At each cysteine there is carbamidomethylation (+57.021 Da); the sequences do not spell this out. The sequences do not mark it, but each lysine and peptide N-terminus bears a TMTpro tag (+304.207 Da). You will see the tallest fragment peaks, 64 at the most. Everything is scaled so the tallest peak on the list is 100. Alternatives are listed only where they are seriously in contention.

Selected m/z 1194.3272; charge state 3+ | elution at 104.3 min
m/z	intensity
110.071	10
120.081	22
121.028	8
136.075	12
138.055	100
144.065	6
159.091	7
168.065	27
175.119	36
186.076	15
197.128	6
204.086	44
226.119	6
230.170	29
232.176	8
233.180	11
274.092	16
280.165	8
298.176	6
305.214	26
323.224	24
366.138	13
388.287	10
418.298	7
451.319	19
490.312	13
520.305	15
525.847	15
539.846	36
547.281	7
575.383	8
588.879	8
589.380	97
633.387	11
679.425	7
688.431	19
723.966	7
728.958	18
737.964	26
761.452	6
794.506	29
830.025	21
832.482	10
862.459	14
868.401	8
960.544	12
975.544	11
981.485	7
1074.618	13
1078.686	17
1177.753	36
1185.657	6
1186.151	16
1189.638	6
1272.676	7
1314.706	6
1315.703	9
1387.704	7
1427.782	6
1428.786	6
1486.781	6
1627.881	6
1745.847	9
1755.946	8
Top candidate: KQNVVPTVLALGSDVDM[Oxidation]DVLTTLSLGDR
Probability: 90%
Chemical formula: C143[13C]14H268N36[15N]4O51S
Calculated monoisotopic mass: 3579.9679 Da
Mass error: -2.3 ppm
Explained intensity: 46%
Backbone bonds with an ion: 13 of 27
From protein: Collagen alpha-2(VI) chain (COL6A2, P12110)
Protein positions: 966-993
Residues the ladder does not order: K1-N3, P6-T7, L11-M17, T21-L23, S24-D27
Fragment annotation:
b5^2 589.380
y1 175.119
b5 1177.753
b4^2 539.846
b9^2 794.506
whole tag 305.214
b8^2 737.964
b10^2 830.025
b7^2 688.431
b8-H2O^2 728.958
b4 1078.686
y8 862.459
b3^2 490.312
y10 1074.618
y9 975.544
y17-CH4SO 1745.847
y16-NH3^2 868.401
int VPT-H2O 280.165
y5 547.281
y13-CH4SO 1387.704
b7-H2O^2 679.425
y12-CH4SO 1272.676
int VPT 298.176
y11 1189.638
y14-CH4SO 1486.781

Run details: Sample species: Homo sapiens. Digestion enzyme: trypsin. Acquisition details: instrument Orbitrap Exploris 480, fragmentation HCD.